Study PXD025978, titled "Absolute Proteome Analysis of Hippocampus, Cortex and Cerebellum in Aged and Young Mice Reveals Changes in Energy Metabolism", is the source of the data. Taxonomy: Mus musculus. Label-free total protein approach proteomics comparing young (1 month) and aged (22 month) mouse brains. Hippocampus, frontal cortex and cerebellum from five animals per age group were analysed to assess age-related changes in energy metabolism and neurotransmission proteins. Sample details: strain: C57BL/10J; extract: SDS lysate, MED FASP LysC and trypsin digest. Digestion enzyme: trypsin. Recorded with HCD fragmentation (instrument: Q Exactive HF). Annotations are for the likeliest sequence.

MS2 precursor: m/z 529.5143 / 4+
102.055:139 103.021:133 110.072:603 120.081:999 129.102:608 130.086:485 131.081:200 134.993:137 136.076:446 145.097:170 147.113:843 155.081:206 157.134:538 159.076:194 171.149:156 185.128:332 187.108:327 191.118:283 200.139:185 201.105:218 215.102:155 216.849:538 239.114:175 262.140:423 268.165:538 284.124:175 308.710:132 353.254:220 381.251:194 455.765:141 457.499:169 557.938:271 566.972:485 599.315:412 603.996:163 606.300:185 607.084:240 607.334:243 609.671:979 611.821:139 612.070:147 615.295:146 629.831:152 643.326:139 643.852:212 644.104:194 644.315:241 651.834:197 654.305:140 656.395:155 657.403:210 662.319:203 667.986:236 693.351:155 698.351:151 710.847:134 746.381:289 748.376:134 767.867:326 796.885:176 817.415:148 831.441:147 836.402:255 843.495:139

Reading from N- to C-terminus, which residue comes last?
The residue is lysine (K).

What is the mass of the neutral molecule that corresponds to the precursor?
Multiplying (m/z − 1.00728) by 4 gives a neutral mass of 2114.028 Da.

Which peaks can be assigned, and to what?
147.113 = y1 | 262.140 = y2 | 654.305 = y10++ | 710.847 = y11++ | 767.867 = y12++ | 836.402 = y13++ | 557.938 = y13+++ | 615.295 = y15+++ | 644.315 = y16+++ | 667.986 = y17+++ | 185.128 = b2 | 129.102 = y1-H2O | 130.086 = y1-NH3 | 157.134 = a2 | 102.055 = immonium E | 110.072 = immonium H | 120.081 = immonium F | 136.076 = immonium Y

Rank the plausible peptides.
IASATHNIYAYRIFCEDK
Confidence: 99%

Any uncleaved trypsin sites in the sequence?
The missed-cleavage count is 1, with no cut after R12.

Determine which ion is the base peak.
The peak at m/z 120.081 comes from immonium F, that is, the immonium ion of phenylalanine.